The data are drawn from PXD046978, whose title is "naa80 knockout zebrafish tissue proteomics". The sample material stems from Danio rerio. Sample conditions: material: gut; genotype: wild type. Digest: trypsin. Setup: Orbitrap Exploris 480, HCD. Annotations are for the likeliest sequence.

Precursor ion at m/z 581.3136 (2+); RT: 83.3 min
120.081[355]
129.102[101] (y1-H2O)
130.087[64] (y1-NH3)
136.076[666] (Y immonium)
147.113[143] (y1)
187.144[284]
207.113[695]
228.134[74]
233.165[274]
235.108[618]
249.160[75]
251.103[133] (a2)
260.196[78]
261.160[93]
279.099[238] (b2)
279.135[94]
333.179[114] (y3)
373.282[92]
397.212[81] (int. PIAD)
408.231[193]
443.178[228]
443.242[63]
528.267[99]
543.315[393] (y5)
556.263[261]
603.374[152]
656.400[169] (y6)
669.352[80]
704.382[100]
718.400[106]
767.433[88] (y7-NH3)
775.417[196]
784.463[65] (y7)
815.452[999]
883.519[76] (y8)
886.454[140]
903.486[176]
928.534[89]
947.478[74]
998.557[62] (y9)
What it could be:
- YDVQLPIADK [0.99]
Elemental formula: C53H84N12O17
Calculated mass: 1160.6077 Da
Mass error: +4.2 ppm
Explained intensity: 30%
Bonds covered: 7 of 9
Protein: C-1-tetrahydrofolate synthase, cytoplasmic (mthfd1b, Q7ZVV5)
Precursor neutral mass: 1160.613 Da
Cleavage: one end was not made by the enzyme
Stretches of unproven order: P6-I7, A8-D9